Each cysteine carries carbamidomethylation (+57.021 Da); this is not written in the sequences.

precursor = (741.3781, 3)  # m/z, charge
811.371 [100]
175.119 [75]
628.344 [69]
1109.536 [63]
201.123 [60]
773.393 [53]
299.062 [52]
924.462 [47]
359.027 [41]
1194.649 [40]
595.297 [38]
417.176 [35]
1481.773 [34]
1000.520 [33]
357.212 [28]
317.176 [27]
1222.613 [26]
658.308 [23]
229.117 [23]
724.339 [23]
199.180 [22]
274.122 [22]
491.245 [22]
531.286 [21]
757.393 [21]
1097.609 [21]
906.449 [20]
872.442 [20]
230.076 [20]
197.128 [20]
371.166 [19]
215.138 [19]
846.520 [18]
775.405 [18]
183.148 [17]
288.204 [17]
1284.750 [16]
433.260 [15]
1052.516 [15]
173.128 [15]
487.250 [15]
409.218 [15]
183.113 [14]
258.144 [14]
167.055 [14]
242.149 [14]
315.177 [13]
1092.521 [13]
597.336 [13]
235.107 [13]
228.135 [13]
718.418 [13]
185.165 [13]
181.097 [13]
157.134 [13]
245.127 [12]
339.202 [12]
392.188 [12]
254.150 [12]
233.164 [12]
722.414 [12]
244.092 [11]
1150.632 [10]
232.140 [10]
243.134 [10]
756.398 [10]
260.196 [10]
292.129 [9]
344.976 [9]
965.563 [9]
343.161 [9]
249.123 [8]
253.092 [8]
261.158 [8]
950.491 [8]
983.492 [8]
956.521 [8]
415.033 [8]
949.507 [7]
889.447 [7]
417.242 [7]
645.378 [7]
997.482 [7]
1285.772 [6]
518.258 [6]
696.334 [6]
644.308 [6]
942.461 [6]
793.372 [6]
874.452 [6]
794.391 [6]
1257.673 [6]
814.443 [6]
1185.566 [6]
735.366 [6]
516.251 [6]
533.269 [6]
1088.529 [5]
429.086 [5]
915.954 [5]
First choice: KDIPFGDVQLGQLSEWFSR
Match probability: 0.99
Modified residues: none
Calculated monoisotopic mass: 2221.1168 Da
Precursor mass error: -1.9 ppm
Bond coverage: 11 of 18
Ions assigned: y1 175.12 | y2-NH3 245.13 | b3-H2O 339.20 | int(DVQ) 343.16 | b3 357.21 | y3-NH3 392.19 | y3 409.22 | int(PFGD) 417.18 | y4 595.30 | y5 724.34 | p-H2O 3+ 735.37 | y6-H2O 793.37 | y6 811.37 | b8 872.44 | y7-H2O 906.45 | y7 924.46 | b9-NH3 983.49 | b9 1000.52 | y8 1052.52 | y9-NH3 1092.52 | y9 1109.54 | y10 1222.61 | b14-NH3 1481.77

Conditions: Organism: Schistosoma mansoni. The sample: material: male posterior third (back end); time: adult, 45 days after mouse infection; sex: male. The sample was digested using trypsin.